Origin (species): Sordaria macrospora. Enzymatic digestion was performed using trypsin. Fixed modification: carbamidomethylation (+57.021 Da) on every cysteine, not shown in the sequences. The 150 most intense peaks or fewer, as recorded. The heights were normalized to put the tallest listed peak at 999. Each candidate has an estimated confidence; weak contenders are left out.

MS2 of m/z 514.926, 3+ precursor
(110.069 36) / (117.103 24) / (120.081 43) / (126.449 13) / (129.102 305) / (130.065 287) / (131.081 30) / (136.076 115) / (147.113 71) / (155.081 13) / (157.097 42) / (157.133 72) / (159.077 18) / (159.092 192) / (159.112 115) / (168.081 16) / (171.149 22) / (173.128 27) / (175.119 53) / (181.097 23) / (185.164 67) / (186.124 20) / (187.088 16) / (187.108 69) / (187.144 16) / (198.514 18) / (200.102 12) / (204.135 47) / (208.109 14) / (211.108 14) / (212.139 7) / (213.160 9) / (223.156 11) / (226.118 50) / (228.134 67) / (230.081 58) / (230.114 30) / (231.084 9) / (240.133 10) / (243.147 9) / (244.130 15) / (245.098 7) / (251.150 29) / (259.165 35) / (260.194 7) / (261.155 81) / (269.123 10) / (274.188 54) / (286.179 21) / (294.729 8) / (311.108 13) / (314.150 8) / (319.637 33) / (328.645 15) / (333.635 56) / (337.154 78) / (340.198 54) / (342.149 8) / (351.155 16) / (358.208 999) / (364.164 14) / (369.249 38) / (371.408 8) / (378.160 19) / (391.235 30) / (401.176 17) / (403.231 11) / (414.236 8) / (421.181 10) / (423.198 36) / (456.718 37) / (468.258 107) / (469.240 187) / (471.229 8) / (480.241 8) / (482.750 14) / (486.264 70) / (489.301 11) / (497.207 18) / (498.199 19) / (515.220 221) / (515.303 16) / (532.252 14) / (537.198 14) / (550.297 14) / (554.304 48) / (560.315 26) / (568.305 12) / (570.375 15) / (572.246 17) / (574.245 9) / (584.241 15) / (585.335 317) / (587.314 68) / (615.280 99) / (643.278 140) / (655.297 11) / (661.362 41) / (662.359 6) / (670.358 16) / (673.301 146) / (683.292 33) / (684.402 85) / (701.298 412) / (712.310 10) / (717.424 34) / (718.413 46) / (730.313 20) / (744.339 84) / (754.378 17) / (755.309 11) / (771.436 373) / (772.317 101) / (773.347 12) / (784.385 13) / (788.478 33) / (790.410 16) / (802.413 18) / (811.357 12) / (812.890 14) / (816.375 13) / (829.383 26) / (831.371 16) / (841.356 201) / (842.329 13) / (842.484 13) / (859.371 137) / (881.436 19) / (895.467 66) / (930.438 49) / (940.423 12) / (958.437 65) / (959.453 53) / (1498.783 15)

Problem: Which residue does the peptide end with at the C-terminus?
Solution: Lysine (K).

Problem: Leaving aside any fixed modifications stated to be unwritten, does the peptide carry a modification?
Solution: None.

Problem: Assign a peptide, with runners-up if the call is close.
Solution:
- ERDNWASVVQPGGK (confidence 99%)

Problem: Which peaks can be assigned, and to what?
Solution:
y1-H2O	129.102
y3(2+)	131.081
y1	147.113
PG internal	155.081
AS internal	159.077
Imm-W	159.092
y2-H2O	186.124
y2-NH3	187.108
y2	204.135
QP internal	226.118
VQ internal	228.134
y3-H2O	243.147
y3-NH3	244.130
y3	261.155
b2-NH3	269.123
y4-H2O	340.198
b5-H2O(2+)	342.149
b5(2+)	351.155
y4	358.208
b6-NH3(2+)	378.160
b3	401.176
SVVQ internal	414.236
b7-H2O(2+)	421.181
y5-NH3	469.240
y5	486.264
b4-H2O	497.207
b4-NH3	498.199
y6-NH3	568.305
y6	585.335
a5	673.301
b5-H2O	683.292
y7	684.402
b5	701.298
b6-NH3	755.309
y8	771.436
a7	831.371
b7-H2O	841.356
y9	842.484
b7	859.371
a8	930.438
b8-H2O	940.423
b8	958.437